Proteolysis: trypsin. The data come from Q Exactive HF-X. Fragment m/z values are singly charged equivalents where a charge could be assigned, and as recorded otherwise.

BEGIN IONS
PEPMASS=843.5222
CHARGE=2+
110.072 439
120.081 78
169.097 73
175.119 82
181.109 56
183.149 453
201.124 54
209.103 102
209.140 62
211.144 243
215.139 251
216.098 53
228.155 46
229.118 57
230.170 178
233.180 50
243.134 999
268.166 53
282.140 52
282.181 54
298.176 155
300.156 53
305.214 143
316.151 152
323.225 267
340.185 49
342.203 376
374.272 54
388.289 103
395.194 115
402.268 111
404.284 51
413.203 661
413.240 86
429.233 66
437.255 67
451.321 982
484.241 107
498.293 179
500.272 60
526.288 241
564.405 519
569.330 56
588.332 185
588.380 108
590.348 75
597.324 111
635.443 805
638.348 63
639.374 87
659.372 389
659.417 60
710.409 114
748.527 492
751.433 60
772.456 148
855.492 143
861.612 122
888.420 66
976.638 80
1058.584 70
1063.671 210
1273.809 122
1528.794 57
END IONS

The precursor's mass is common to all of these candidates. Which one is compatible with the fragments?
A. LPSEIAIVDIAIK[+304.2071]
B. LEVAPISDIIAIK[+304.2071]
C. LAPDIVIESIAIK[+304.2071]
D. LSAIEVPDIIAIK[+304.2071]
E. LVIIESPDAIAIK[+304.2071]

B, that is, LEVAPISDIIAIK[+304.2071].

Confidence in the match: secure, 99%
Peaks accounted for: 243.134 b2; 451.321 y1; 635.443 y3; 413.203 internal-PISD; 564.405 y2; 748.527 y4; 183.149 internal-PI-CO; 342.203 b3; 215.139 a2; 211.144 internal-PI; 526.288 internal-PISDI; 1063.671 y7; 298.176 internal-PIS; 316.151 internal-ISD; 305.214 intact tag; 1273.809 y9; 861.612 y5; 710.409 b7; 639.374 internal-PISDII; 413.240 b4; 976.638 y6; 169.097 internal-AP; 429.233 internal-ISDI; 229.118 internal-EV; 201.124 internal-IS; 282.181 internal-API; 300.156 internal-EVA; 268.166 internal-VAP